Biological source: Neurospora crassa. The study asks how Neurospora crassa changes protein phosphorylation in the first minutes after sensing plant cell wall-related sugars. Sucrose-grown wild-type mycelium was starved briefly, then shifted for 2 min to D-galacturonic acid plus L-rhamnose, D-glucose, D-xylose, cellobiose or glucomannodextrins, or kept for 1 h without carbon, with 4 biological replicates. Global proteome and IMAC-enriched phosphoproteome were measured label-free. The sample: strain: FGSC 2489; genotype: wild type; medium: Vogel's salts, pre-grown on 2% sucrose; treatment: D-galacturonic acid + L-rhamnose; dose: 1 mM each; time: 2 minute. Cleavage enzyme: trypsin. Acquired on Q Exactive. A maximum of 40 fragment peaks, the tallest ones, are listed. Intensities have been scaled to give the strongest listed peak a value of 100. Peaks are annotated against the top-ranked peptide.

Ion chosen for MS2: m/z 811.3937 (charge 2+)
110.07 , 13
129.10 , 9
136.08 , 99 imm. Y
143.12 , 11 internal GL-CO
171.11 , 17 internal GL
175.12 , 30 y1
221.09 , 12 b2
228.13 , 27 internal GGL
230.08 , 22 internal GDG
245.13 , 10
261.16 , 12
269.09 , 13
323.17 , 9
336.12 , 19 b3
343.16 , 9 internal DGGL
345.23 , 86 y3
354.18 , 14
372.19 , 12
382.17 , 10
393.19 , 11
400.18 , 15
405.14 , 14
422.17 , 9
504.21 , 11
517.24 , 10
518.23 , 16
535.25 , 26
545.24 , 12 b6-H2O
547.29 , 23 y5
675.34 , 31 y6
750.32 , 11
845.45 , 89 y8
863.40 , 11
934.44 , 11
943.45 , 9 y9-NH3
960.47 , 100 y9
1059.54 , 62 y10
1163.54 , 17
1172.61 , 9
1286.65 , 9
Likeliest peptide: YGDGGLVDGIQSDGLR
ID confidence: near certain
Formula: C68H108N20O26; Monoisotopic mass: 1620.7744 Da; Bond coverage: 9 of 15; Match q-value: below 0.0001